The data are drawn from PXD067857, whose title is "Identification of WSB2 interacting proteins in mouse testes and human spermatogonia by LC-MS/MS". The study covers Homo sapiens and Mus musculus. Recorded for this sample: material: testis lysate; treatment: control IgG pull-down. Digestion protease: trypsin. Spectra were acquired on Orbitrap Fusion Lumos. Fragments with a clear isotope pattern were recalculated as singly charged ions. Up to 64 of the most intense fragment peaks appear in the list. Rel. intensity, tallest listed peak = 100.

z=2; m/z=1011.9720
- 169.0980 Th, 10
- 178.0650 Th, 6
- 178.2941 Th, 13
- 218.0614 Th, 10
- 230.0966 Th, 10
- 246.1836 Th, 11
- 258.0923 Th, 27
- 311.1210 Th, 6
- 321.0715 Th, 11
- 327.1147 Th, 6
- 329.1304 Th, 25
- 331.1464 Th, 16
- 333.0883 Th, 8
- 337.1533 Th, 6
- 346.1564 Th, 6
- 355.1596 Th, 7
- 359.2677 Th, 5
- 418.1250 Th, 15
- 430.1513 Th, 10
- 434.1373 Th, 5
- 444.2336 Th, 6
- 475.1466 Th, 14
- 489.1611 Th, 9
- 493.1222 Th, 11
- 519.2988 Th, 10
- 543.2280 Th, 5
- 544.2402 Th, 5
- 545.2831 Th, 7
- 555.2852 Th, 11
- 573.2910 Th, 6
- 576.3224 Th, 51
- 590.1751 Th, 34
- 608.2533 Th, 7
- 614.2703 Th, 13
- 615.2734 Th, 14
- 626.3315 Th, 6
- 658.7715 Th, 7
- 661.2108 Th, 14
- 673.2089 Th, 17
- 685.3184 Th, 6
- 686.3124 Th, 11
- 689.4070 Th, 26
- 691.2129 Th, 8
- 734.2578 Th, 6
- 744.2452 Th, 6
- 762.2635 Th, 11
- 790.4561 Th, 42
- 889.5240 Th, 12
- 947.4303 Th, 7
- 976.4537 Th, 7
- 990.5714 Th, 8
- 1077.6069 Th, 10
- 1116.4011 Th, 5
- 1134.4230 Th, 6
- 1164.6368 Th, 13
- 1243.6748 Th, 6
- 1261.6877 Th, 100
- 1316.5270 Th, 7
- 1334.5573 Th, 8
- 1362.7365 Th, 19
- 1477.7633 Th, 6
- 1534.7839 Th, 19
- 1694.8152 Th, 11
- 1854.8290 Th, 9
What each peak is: 246.1836: y_2, 359.2677: y_3, 519.2988: y_4, 576.3224: y_5, 689.4070: y_6, 790.4561: y_7, 889.5240: y_8, 990.5714: y_9, 1077.6069: y_10, 1164.6368: y_11, 1261.6877: y_12, 1362.7365: y_13, 1477.7633: y_14, 1534.7839: y_15, 1694.8152: y_16, 1854.8290: y_17, 976.4537: y_18(2+), 169.0980: b_2, 329.1304: b_3, 489.1611: b_4, 661.2108: b_6, 762.2635: b_7, 1134.4230: b_11, 1334.5573: b_13, 1243.6748: y_12-18, 311.1210: b_3-18, 744.2452: b_7-18, 1116.4011: b_11-18, 1316.5270: b_13-18, 218.0614: C(+57.02)G internal, 230.0966: PC(+57.02)-28 internal, 258.0923: PC(+57.02) internal, 321.0715: C(+57.02)C(+57.02) internal, 331.1464: LGC(+57.02) internal, 333.0883: C(+57.02)GD internal, 418.1250: PC(+57.02)C(+57.02) internal, 434.1373: C(+57.02)GDT internal, 444.2336: LGC(+57.02)L internal, 475.1466: PC(+57.02)C(+57.02)G internal, 493.1222: C(+57.02)C(+57.02)GD internal, 573.2910: PSSTVT internal, 590.1751: PC(+57.02)C(+57.02)GD internal
Proposed sequence: APC(+57.02)C(+57.02)GDTPSSTVTLGC(+57.02)LVK
Reliability: firm, 99%
Modifications: carbamidomethylation on C3, carbamidomethylation on C4 and carbamidomethylation on C16
Error: +3.7 ppm
Measured neutral mass: 2021.929 Da
Termini: one end was not made by the enzyme
Order not fixed by the main ion series: V18-K19